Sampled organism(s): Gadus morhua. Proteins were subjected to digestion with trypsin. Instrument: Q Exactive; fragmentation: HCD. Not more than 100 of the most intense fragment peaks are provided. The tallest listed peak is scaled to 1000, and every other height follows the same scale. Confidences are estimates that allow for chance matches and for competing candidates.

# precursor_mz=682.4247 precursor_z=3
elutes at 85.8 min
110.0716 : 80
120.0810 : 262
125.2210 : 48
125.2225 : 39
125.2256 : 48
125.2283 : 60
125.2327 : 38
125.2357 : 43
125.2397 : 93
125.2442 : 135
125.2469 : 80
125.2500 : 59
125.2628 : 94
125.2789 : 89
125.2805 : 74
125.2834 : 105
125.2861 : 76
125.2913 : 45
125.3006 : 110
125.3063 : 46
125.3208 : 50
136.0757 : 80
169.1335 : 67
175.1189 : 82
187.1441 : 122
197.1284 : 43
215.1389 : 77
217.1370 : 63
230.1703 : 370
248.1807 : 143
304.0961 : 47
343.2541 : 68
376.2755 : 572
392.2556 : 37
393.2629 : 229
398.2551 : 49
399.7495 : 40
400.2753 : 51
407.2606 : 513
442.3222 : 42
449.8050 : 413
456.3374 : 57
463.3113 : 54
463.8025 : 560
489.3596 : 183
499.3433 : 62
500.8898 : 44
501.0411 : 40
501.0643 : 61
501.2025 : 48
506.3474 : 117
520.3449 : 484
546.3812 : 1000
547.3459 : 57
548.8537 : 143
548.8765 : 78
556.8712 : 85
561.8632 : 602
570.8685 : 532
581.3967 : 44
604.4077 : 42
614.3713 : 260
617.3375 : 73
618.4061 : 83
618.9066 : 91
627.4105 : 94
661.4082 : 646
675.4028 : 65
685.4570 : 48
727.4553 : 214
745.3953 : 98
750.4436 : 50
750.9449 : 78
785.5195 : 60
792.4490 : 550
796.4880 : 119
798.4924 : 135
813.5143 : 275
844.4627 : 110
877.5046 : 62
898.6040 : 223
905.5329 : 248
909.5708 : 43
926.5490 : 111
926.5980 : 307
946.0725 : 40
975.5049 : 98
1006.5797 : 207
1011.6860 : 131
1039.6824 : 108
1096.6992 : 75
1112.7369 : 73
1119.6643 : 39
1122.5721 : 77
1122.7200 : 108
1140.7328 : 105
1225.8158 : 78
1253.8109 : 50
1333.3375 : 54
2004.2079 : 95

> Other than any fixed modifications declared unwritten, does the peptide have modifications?
Yes, report a TMT 6/10/11-plex tag on the N-terminus and a TMT 6/10/11-plex tag on K14.

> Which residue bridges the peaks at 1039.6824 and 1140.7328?
Between the peaks lies a gap of 101.0504, matching threonine (T), for which the residue mass is 101.0477.

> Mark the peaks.
187.14  int(LT-CO)
197.13  int(LT-H2O)
215.14  int(LT)
230.17  whole tag
304.10  int(MDG)
376.28  y1+
398.26  b5-H2O++
407.26  b5++
463.80  b6++
489.36  y2+
520.34  b7++
546.38  y3+
561.86  b8-H2O++
570.87  b8++
581.40  b3-NH3+
618.41  b9-H2O++
618.91  b9-H2O++ iso1
627.41  b9++
661.41  y4+
685.46  b4+
750.44  b11++
750.94  b11++ iso1
785.52  a5+
792.45  y5+
796.49  b5-NH3+
813.51  b5+
898.60  a6+
905.53  y6+
909.57  b6-NH3+
926.60  b6+
1006.58  y7+
1011.69  a7+
1039.68  b7+
1112.74  a8+
1119.66  y8+
1122.72  b8-H2O+
1140.73  b8+
1225.82  a9+
1253.81  b9+

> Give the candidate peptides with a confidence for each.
{"(+229.16)-RIVSQLLTLMDGLK(+229.16)": "secure, 99%"}
Further peaks fit a co-eluting peptide: (+229.16)-IVGDLAQFMVQNNLTR, 3+, precursor 683.38. Ions: y1+ 175.12, b2+ 442.32, b3+ 499.34, b4+ 614.37, y5+ 617.34, b5+ 727.46, y6+ 745.40, b6+ 798.49, y7+ 844.46, b7+ 926.55, y8+ 975.50, y9+ 1122.57